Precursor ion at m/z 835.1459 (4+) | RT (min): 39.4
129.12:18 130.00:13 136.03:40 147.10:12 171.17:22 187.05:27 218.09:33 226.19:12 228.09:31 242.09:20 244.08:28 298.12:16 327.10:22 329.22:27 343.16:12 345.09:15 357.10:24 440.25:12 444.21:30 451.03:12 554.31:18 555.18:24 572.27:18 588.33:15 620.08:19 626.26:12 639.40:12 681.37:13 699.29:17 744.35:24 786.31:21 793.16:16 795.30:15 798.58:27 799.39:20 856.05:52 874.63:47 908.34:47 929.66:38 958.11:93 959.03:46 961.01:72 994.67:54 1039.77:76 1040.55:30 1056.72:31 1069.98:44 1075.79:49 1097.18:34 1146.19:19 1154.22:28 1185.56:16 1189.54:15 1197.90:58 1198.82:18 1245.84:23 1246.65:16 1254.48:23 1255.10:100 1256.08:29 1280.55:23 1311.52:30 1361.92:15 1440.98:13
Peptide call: IGGETGTTINSNDYGFGGQKRPLDDGDQPEAK
How sure: 0.99
Next best: none
Mods: none
Chemical formula: C140H217N41O54
Precursor error: +1.5 ppm
Explained intensity: 62%
Backbone bonds with an ion: 20 of 31
Measured neutral mass: 3336.554 Da
Residues the ladder does not order: G6-T7, G17-D25, G26-D27, P29-E30
Assignments: 129.12 [y1-18] | 136.03 [immonium Y] | 147.10 [y1] | 171.17 [b2] | 218.09 [y2] | 228.09 [b3] | 329.22 [y3-18 or a4] | 357.10 [b4] | 440.25 [b5-18] | 444.21 [y4] | 554.31 [y5-18] | 555.18 [y5-17] | 572.27 [y5] | 588.33 [a7] | 620.08 [y17(3+)] | 699.29 [b8-18] | 744.35 [y7] | 856.05 [y16(2+)] | 874.63 [y24(3+)] | 908.34 [y25(3+)] | 929.66 [y17(2+)] | 958.11 [y18(2+)] | 961.01 [y27(3+)] | 994.67 [y28(3+)] | 1039.77 [y19(2+)] | 1056.72 [y30(3+)] | 1075.79 [y31(3+)] | 1097.18 [y20(2+)] | 1154.22 [y21(2+)] | 1197.90 [y22(2+)] | 1254.48 [y23(2+)] | 1311.52 [y24(2+)] | 1361.92 [y25(2+)] | 1440.98 [y27(2+)]

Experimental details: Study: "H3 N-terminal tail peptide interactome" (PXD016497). Origin (species): Xenopus laevis. Conditions of this sample: material: egg extract; extract: biotinylated H3.3 N-terminal tail peptide pull-down, streptavidin beads. Digested with trypsin. Spectra were acquired by HCD fragmentation; the instrument was Orbitrap Fusion. The fragment scans are low resolution (about ±0.5 m/z).